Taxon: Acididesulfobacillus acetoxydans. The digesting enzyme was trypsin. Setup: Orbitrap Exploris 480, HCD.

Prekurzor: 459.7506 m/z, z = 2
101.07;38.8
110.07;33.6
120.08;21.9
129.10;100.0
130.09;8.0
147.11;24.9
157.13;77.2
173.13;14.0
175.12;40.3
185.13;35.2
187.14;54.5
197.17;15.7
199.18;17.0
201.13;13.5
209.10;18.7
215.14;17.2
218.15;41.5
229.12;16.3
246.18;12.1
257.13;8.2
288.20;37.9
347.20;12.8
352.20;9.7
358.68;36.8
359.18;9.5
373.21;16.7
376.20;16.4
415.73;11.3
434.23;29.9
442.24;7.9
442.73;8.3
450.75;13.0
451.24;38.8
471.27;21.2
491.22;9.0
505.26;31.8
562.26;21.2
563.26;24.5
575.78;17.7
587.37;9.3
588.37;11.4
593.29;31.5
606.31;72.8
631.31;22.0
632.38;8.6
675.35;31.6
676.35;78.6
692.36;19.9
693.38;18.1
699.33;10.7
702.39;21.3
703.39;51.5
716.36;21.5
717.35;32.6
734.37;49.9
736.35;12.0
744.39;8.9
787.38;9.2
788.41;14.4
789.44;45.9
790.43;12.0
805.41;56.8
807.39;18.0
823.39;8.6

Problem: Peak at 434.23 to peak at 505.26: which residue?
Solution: Spacing 71.03 -> alanine (A), residue mass 71.04.

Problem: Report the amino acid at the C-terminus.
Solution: K, lysine.

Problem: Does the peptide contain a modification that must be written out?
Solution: None to report.

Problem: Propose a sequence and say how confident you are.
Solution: {"LAQTASEAK": 0.99}

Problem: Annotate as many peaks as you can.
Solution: 101.07 [imm Q], 129.10 [y(1)-H2O], 130.09 [y(1)-NH3], 147.11 [y(1)], 157.13 [a(2)], 185.13 [b(2)], 201.13 [y(2)-NH3], 209.10 [y(4)-NH3 2+], 218.15 [y(2)], 347.20 [y(3)], 358.68 [y(7)-H2O 2+], 359.18 [y(7)-NH3 2+], 434.23 [y(4)], 450.75 [precursor-H2O 2+], 451.24 [precursor-NH3 2+], 505.26 [y(5)], 606.31 [y(6)], 716.36 [y(7)-H2O], 734.37 [y(7)], 805.41 [y(8)]

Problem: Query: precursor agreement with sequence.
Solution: Against the calculated m/z of 459.7482, the error is +5.3 ppm.